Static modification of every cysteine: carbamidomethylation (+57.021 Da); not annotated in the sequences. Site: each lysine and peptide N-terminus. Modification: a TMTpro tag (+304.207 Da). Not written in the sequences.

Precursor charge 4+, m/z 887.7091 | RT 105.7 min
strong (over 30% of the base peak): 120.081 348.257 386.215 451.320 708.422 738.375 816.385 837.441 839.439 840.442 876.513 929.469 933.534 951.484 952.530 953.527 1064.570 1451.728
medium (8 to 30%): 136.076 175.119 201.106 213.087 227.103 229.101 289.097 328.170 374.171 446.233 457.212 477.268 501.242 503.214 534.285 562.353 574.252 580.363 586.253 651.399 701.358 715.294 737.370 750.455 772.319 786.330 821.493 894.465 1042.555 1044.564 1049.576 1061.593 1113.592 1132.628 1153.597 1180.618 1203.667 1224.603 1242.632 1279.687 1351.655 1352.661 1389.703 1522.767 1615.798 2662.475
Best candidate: GGN(deam)GFVGGLCQVAAAYQELFAAQGPAGAEK - high
Elemental formula: C145[13C]14H245N37[15N]4O48S
Calculated mass: 3546.8062 Da
Precursor error: +0.3 ppm
Intensity explained: 44%
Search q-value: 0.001
Organism: Rattus norvegicus
Neutral mass: 3546.807 Da
Stretches of unproven order: G1-N3, G4-F5, A14-F20, P25-A26
Ions assigned:
imm. F	120.081
imm. Y	136.076
CQ internal	289.097
y1	451.320
b3	534.285
y2-H2O	562.353
y2	580.363
y3	651.399
y4	708.422
b5	738.375
b6	837.441
y6	876.513
b7	894.465
y7	933.534
b8	951.484
y8-NH3	1044.564
y8	1061.593
b9	1064.570
y9	1132.628
y10	1203.667
b10	1224.603
y21(2+)	1242.632
b11	1352.661
b12	1451.728
b13	1522.767

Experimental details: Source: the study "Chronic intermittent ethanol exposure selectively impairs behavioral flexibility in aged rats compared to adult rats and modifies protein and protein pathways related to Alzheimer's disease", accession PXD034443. The sample material stems from Rattus norvegicus. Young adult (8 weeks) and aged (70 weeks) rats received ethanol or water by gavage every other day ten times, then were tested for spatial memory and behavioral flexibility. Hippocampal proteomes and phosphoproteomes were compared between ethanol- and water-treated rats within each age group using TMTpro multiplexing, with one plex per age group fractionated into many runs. Protein cleavage by trypsin. Instrument = Q Exactive HF.